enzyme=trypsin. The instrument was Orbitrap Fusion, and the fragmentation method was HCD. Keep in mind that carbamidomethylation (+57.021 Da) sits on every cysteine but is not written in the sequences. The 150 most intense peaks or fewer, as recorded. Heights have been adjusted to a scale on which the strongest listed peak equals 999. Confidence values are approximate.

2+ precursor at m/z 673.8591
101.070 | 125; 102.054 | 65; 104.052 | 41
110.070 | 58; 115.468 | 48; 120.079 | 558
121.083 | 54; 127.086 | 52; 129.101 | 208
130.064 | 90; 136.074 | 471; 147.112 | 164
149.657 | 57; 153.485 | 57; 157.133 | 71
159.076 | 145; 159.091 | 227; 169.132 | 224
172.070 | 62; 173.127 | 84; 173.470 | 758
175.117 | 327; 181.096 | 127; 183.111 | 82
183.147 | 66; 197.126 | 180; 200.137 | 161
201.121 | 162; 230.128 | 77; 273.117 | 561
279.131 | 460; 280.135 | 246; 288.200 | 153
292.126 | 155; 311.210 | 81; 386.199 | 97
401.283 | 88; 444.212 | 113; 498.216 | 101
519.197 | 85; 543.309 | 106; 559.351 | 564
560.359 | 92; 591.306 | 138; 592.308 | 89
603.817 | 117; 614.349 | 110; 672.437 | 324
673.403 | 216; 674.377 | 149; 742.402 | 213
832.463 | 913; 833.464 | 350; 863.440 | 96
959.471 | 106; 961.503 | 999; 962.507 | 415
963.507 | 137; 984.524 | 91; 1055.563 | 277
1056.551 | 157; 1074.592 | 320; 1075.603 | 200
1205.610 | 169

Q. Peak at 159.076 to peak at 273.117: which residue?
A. The difference is 114.041, which corresponds to asparagine (N), residue mass 114.043.

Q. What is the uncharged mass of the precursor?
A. The m/z less the proton mass (1.00728), all multiplied by 2, is 1345.704 Da.

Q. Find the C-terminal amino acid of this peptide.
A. R, that is, arginine.

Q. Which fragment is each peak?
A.
y8 961.503
y7 832.463
y5 559.351
b3 273.117
y8 isotope 962.507
y7 isotope 833.464
y1 175.117
y9 1074.592
y9 isotope 1075.603
y2 288.200
b2 159.076
y8 2nd isotope 963.507
b5-17 498.216
b4 386.199
y5 isotope 560.359
y3 401.283
imm. E 102.054

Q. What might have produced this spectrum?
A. TGNLECLGTILR [confident, 99%]